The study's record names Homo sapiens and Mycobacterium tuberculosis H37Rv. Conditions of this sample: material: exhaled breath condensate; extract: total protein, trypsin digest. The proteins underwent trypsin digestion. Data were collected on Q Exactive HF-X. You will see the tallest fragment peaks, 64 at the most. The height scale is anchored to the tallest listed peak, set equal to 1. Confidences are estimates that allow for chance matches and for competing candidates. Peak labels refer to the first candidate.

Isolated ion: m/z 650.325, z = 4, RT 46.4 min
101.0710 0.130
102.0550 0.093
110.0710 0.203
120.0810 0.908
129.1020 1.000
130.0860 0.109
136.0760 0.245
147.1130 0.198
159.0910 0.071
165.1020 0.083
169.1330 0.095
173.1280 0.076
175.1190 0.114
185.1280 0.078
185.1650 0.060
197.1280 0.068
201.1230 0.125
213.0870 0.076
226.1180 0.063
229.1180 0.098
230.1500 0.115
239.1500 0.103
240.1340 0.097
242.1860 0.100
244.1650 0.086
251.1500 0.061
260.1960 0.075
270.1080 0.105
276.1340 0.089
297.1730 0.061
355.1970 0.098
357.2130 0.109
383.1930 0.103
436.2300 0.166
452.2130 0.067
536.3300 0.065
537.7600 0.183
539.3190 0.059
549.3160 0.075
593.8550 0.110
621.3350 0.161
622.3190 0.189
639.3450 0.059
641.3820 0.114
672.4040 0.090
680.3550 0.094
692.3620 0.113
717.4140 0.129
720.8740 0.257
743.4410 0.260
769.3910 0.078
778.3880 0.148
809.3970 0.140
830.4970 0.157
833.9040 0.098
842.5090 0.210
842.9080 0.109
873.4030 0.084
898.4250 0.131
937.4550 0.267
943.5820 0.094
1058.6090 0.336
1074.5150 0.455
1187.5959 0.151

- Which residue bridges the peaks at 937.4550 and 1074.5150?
  Gap of 137.0600 observed, consistent with residue mass 137.0589 for histidine (H).

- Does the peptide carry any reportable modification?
  No, nothing to report.

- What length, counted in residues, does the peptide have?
  Peptide length = 23 residues.

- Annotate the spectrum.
  b2-H2O 2+ 120.0810, y9 1074.5150, y8 937.4550, y13 2+ 720.8740, Imm-H 110.0710, b6-NH3 622.3190, y9 2+ 537.7600, y4 436.2300, b6-H2O 621.3350, y10 1187.5959, y14 2+ 778.3880, y7 809.3970, y16-NH3 2+ 898.4250, a1 101.0710, y1 175.1190, y12 2+ 692.3620, y15 2+ 842.9080, int PDG 270.1080, b2-H2O 239.1500, int PDGI 383.1930, y15-H2O 2+ 833.9040, b2-NH3 240.1340, int PV-CO 169.1330, y6 680.3550, Imm-E 102.0550, int FQ 276.1340, b7-NH3 769.3910, int PD 213.0870, y5 549.3160, int PV 197.1280, b4-NH3 452.2130, b4-H2O 2+ 226.1180, int IH 251.1500, b6 639.3450

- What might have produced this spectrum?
  1. QKPDGIFQEDGPVIHQEMIGGFR 99%

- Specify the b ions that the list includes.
  b6.

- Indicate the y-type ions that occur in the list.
  y1, y4, y5, y6, y7, y8, y9, y10, y12, y13, y14 and y15.